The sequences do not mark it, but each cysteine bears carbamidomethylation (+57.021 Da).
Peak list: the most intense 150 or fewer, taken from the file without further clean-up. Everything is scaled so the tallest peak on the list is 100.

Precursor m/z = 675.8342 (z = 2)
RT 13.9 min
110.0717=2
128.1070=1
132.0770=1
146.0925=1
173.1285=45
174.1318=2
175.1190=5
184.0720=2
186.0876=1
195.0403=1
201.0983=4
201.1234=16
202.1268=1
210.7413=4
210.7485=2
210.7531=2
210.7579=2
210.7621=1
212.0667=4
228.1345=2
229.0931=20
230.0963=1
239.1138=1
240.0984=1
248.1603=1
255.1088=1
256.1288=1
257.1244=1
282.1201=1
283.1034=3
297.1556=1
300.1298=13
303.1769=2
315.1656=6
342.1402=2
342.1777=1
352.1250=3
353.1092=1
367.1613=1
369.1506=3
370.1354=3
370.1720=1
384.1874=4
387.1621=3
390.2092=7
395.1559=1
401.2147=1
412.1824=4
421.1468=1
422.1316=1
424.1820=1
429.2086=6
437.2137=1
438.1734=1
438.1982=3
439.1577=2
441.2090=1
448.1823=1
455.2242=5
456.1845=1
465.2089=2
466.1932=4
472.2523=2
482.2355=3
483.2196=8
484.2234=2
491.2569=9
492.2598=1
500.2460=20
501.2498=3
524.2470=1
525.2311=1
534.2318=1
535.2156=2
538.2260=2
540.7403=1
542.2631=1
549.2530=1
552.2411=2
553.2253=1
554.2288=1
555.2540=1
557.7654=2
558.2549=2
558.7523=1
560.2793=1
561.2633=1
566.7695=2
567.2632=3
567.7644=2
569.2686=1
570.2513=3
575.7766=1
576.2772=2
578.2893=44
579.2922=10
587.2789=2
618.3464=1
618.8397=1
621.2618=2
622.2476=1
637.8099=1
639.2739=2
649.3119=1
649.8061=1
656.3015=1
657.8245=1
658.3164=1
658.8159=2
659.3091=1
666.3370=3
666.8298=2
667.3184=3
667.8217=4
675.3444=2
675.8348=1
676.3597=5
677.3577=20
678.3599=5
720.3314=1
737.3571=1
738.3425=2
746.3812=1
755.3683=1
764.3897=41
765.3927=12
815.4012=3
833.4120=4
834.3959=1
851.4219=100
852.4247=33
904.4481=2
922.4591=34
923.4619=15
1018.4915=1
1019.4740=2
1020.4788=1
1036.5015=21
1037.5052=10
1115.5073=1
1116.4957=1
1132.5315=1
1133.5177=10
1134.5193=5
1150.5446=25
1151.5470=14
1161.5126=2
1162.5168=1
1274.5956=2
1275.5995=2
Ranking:
  SINNASSVSTSQR (0.99)
Mass error: +0.2 ppm | Intensity explained: 80%
Peaks accounted for: 851.4219 is y8 | 173.1285 is a2 | 578.2893 is y5 | 764.3897 is y7 | 922.4591 is y9 | 852.4247 is y8 iso1 | 1150.5446 is y11 | 1036.5015 is y10 | 500.2460 is b5 | 229.0931 is internal NN | 201.1234 is b2 | 923.4619 is y9 iso1 | 1151.5470 is y11 iso1 | 300.1298 is internal NNA | 765.3927 is y7 iso1 | 579.2922 is y5 iso1 | 1133.5177 is y11-NH3 | 1037.5052 is y10 iso1 | 491.2569 is y4 | 483.2196 is b5-NH3 | 390.2092 is y3 | 315.1656 is b3 | 429.2086 is b4 | 1134.5193 is y11-NH3 iso1 | 175.1190 is y1 | 412.1824 is b4-NH3 | 667.8217 is parent-NH3++ iso1 | 833.4120 is y8-H2O | 201.0983 is internal NN-CO | 667.3184 is parent-NH3++ | 570.2513 is b6-NH3 | 482.2355 is b5-H2O | 501.2498 is b5 iso1 | 387.1621 is internal NNAS | 567.2632 is y11-NH3++ | 303.1769 is y2 | 174.1318 is a2 iso1 | 666.8298 is parent-H2O++ | 904.4481 is y9-H2O | 1019.4740 is y10-NH3 | 566.7695 is y11-H2O++ | 567.7644 is y11-NH3++ iso1 | 576.2772 is y11++ iso1 | 484.2234 is b5-NH3 iso1 | 228.1345 is internal IN | 472.2523 is a5 | 587.2789 is b6 | 560.2793 is y5-H2O | 575.7766 is y11++ | 569.2686 is b6-H2O | 186.0876 is internal NA | 755.3683 is b8-H2O | 656.3015 is b7-H2O | 834.3959 is y8-NH3 | 1020.4788 is y10-NH3 iso1 | 561.2633 is y5-NH3 | 230.0963 is internal NN iso1 | 202.1268 is b2 iso1 | 675.8348 is parent++ | 1132.5315 is y11-H2O | 746.3812 is y7-H2O | 297.1556 is b3-H2O | 342.1777 is internal INN | 1018.4915 is y10-H2O | 401.2147 is a4 | 492.2598 is y4 iso1

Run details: organism=Homo sapiens. Conditions of this sample: strain: U2OS; material: cells; method: Q Exactive HF. Digestion of the proteins employed trypsin. Precursors were fragmented using HCD.